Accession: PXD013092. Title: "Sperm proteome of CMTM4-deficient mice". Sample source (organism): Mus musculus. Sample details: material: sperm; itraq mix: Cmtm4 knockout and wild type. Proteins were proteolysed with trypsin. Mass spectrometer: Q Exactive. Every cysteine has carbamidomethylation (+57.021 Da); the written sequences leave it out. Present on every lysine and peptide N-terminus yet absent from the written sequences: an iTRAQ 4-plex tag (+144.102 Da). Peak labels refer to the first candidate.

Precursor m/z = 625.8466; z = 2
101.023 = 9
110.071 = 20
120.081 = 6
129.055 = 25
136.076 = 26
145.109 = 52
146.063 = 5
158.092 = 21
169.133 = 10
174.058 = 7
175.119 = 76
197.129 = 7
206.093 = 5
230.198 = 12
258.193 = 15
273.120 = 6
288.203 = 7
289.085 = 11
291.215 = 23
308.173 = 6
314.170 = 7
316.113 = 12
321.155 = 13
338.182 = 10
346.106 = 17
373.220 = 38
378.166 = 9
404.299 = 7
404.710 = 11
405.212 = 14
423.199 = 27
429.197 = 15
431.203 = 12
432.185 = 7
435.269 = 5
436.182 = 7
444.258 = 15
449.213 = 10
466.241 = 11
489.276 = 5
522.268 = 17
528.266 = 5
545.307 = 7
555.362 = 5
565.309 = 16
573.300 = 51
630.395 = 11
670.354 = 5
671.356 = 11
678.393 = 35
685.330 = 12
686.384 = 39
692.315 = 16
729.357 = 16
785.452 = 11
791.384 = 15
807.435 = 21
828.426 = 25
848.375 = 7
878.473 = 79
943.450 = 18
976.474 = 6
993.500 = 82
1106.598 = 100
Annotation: {"175.119": "y1 +R", "338.182": "y2 +Y", "466.241": "y3 +Q", "565.309": "y4 +V", "678.393": "y5 +L", "807.435": "y6 +E", "878.473": "y7 +A", "993.500": "y8 +D", "258.193": "b1 +L", "373.220": "b2 +D", "444.258": "b3 +A", "573.300": "b4 +E", "686.384": "b5 +L", "785.452": "b6 +V", "158.092": "y1-NH3", "321.155": "y2-NH3", "449.213": "y3-NH3", "976.474": "y8-NH3", "230.198": "a1", "545.307": "a4", "314.170": "int AEL", "316.113": "int DAE", "429.197": "int DAEL", "136.076": "immonium Y", "145.109": "cleaved tag"}
Best match: LDAELVQYR
Confidence: very strong
Mods: only the fixed ones
Elemental formula: C53[13C]3H91N14[15N]O17
Theoretical neutral mass: 1249.6788 Da
Error: -0.2 ppm
Explained intensity: 56%
Bond coverage: 8 of 8
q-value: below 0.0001
Neutral mass: 1249.679 Da